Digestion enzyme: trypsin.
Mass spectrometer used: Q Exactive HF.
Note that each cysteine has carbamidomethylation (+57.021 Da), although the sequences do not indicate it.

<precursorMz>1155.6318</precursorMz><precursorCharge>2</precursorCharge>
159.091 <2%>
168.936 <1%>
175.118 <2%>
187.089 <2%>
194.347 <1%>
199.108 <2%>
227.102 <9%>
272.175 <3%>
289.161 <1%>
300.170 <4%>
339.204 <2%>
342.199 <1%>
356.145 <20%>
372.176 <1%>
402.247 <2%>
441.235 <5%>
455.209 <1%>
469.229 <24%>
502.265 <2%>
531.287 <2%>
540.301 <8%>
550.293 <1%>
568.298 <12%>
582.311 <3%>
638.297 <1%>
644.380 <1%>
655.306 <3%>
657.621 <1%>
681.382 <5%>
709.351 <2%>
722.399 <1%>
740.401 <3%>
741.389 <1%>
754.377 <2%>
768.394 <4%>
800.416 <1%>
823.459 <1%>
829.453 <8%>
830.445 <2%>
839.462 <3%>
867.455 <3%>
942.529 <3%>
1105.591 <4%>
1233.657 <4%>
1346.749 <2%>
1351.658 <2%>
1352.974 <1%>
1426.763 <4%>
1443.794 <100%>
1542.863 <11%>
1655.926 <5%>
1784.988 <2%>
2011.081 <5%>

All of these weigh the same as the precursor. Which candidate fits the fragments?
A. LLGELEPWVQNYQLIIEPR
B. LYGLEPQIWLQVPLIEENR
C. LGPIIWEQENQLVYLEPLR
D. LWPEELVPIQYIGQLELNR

Pick D, LWPEELVPIQYIGQLELNR.

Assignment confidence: almost certain, 99%
Peak labels: [(159.091, "imm W"), (175.118, "y1"), (199.108, "internal PE-CO"), (227.102, "internal PE"), (272.175, "a2"), (289.161, "y2"), (300.170, "b2"), (339.204, "internal PIQ"), (342.199, "internal ELV"), (356.145, "internal PEE"), (372.176, "internal EEL"), (402.247, "y3"), (469.229, "internal PEEL"), (502.265, "internal PIQY"), (531.287, "y4"), (568.298, "internal PEELV"), (644.380, "y5"), (655.306, "b5"), (722.399, "y12 2+"), (740.401, "a6"), (768.394, "b6"), (829.453, "y7"), (839.462, "a7"), (867.455, "b7"), (942.529, "y8"), (1105.591, "y9"), (1233.657, "y10"), (1346.749, "y11"), (1426.763, "y12-NH3"), (1443.794, "y12"), (1542.863, "y13"), (1655.926, "y14"), (1784.988, "y15"), (2011.081, "y17")]